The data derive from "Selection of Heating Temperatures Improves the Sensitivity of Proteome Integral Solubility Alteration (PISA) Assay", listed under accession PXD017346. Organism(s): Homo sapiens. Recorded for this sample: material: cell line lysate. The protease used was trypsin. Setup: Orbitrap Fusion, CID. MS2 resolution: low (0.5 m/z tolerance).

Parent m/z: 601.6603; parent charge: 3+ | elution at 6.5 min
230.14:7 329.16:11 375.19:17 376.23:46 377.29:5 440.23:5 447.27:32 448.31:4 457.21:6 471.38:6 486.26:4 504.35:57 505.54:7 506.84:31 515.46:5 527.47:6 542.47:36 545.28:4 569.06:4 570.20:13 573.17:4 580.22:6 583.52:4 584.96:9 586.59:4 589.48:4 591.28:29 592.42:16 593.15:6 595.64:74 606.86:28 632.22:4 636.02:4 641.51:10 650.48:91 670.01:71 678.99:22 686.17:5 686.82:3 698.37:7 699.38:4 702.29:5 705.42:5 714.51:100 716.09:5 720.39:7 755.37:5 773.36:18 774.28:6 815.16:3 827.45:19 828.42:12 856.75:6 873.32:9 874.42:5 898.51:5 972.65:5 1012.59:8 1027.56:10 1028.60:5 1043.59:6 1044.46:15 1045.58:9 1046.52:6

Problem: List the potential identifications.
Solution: (tmt)-VNGDASPAAAESGAK(tmt)
Probability: 0.99

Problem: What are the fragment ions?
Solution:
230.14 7 none
329.16 11 b1
375.19 17 none
376.23 46 y1
377.29 5 y1 isotope
440.23 5 none
447.27 32 y2
448.31 4 y2 isotope
457.21 6 none
471.38 6 b8++
486.26 4 y3-H2O
504.35 57 y3
505.54 7 y3 isotope
506.84 31 b9++
515.46 5 none
527.47 6 none
542.47 36 b10++
545.28 4 none
569.06 4 none
570.20 13 none
573.17 4 none
580.22 6 none
583.52 4 none
584.96 9 none
586.59 4 none
589.48 4 none
591.28 29 y4
592.42 16 none
593.15 6 none
595.64 74 parent-H2O+++
606.86 28 b11++
632.22 4 none
636.02 4 none
641.51 10 b12-H2O++
650.48 91 b12++
670.01 71 b13-H2O++
678.99 22 b13++
686.17 5 none
686.82 3 none
698.37 7 none
699.38 4 none
702.29 5 none
705.42 5 none
714.51 100 b14++
716.09 5 none
720.39 7 y5
755.37 5 b6-H2O
773.36 18 b6
774.28 6 b6 isotope
815.16 3 none
827.45 19 none
828.42 12 none
856.75 6 none
873.32 9 none
874.42 5 none
898.51 5 none
972.65 5 none
1012.59 8 none
1027.56 10 none
1028.60 5 none
1043.59 6 none
1044.46 15 none
1045.58 9 none
1046.52 6 none